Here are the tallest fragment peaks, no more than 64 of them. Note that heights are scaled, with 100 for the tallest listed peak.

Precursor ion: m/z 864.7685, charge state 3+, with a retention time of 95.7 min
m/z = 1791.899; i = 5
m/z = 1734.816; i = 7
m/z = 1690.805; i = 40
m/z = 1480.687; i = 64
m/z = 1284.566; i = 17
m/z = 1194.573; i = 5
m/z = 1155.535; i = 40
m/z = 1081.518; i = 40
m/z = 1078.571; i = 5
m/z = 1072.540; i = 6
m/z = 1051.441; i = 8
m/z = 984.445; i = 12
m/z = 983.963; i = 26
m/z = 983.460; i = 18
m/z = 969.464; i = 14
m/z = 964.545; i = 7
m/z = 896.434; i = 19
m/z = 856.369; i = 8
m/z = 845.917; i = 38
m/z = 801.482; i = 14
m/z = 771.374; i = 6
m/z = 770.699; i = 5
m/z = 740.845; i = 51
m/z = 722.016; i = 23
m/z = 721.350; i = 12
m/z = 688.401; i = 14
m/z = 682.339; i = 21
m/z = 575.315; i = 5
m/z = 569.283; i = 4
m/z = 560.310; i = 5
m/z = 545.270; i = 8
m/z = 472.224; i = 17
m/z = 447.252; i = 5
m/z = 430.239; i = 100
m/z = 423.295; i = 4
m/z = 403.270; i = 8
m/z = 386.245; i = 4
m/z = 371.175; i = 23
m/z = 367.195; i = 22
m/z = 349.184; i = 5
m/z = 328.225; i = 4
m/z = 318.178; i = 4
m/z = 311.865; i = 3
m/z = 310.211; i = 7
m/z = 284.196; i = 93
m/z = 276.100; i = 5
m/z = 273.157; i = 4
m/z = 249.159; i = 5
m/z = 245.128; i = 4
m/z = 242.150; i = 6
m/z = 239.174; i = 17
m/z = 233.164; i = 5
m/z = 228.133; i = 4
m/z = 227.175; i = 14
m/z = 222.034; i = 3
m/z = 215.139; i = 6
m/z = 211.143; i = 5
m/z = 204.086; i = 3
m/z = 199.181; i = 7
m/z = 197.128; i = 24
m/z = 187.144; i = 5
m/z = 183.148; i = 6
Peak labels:
183.15: PL-CO internal
197.13: PV internal
211.14: PL internal
245.13: y2-NH3
276.10: C[Propionamide]T internal
284.20: b3
310.21: LPV internal
371.18: PVC[Propionamide] internal
430.24: y4
472.22: PVC[Propionamide]T internal
545.27: y5
682.34: y6
740.85: y13^2
845.92: y15^2
856.37: y7
896.43: y16^2
969.46: y8
983.46: y17^2
983.96: y17^2 iso1
1081.52: y19^2
1155.54: y10
1284.57: y11
1480.69: y13
1690.81: y15
1791.90: y16
Possible peptides:
#1 GLLFPVC[Propionamide]TPLPVEGELC[Propionamide]HDPASR 99%
Modifications: propionamide on C7 and propionamide on C17; Elemental formula: C115H182N30O34S2; Precursor mass error: -1.5 ppm; Bonds covered: 13 of 22; Taxon: Homo sapiens
Probably co-isolated: IITITGTQDQIQNAQYLLQNSVK (3+, m/z 863.80): b2 227.18, b3 328.23, y5 575.32, y6 688.40, y7 801.48, y8 964.55

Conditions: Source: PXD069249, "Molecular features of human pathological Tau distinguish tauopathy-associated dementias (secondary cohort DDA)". The sample analysed here came from Homo sapiens. Sample conditions: material: brain tissue, Brodmann area 39; extract: sarkosyl-insoluble fraction; clinical group: Pick's disease. Digestion enzyme: trypsin. Instrument: Q Exactive HF; fragmentation: HCD.